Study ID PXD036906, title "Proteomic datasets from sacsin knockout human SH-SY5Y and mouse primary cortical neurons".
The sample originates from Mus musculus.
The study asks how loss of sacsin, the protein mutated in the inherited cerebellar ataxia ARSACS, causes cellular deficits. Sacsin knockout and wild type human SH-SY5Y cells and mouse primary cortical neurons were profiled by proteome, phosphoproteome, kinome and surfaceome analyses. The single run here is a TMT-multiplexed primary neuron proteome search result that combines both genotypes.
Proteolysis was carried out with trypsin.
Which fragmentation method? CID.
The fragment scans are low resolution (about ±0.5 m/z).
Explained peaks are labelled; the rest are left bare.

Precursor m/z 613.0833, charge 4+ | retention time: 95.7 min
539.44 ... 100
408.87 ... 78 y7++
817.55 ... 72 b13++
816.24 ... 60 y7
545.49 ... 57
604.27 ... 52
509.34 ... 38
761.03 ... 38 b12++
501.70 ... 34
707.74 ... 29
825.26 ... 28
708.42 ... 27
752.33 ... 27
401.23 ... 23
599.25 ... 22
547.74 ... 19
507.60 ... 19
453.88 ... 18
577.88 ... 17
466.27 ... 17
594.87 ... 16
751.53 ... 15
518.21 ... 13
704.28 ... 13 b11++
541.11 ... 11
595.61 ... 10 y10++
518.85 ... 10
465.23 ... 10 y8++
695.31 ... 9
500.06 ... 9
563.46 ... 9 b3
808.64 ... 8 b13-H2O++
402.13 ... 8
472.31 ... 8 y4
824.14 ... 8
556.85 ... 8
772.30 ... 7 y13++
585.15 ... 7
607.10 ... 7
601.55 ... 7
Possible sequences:
  [TMT6plex]-LGYAGNTEPQFIIPSC[Carbamidomethyl]IAIR, 90%
Elemental formula: C108[13C]4H178N27[15N]O31S
Precursor error: +0.1 ppm
Bonds covered: 7 of 19
Source protein: Actin-related protein 3B (Actr3b, Q641P0)
Neutral mass: 2448.304 Da
Order taken from the database: L1-Y3, A4-T7, E8-Q10, P14-C16, I17-R20